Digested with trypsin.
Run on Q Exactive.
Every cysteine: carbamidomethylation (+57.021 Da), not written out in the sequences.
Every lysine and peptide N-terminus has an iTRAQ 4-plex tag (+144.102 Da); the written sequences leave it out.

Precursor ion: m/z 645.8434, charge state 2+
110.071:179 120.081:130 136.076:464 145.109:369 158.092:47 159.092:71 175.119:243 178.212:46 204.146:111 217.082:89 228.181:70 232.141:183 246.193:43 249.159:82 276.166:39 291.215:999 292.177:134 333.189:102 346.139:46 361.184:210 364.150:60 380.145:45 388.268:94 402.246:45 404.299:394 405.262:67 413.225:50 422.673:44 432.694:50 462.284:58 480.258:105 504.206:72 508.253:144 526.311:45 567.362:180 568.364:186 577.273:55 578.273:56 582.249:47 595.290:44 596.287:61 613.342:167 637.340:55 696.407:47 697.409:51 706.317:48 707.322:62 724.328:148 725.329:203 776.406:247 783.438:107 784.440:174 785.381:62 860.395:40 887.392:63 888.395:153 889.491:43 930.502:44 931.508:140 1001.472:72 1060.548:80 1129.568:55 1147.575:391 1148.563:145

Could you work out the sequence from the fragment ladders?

Precursor neutral mass is 1289.672 Da (m/z 645.8434, charge state 2+).

We read the y series from the C-terminus, starting from water plus a proton (19.018):
y1 291.215: +272.197 = K(+144.10)
y2 404.299: +113.084 = L/I
y3 567.362: +163.063 = Y
y4 696.407: +129.045 = E
y5 783.438: +87.031 = S
y6 930.502: +147.064 = F
Gap between the last y ion and the whole peptide (MH+): 360.18 = a gap consistent with D + T, or E + S, after taking off the terminal +144.10

b ions read from the N-terminal end; the starting point is a proton (1.007):
b1 232.141: +231.134 = S with the terminal +144.10
b2 361.184: +129.043 = E
b3 508.253: +147.069 = F
b4 595.290: +87.037 = S
b5 724.328: +129.038 = E
b6 887.392: +163.064 = Y
Remainder from the last b ion to MH+ minus water: 385.28 = a gap consistent with K(+144.10) + L/I

The sequence assigned to this spectrum is SEFSEYIK, and its computed mass is 1289.675 Da. Caveat: nothing in these steps tells L from I.

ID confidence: very high
Assignments: 120.081: imm F; 136.076: imm Y; 145.109: tag ion; 204.146: a1; 217.082: int SE; 232.141: b1; 291.215: y1; 333.189: a2; 346.139: int EFS-H2O; 361.184: b2; 364.150: int EFS; 380.145: int SEY; 404.299: y2; 480.258: a3; 508.253: b3; 567.362: y3; 577.273: b4-H2O; 595.290: b4; 696.407: y4; 706.317: b5-H2O; 724.328: b5; 783.438: y5; 887.392: b6; 930.502: y6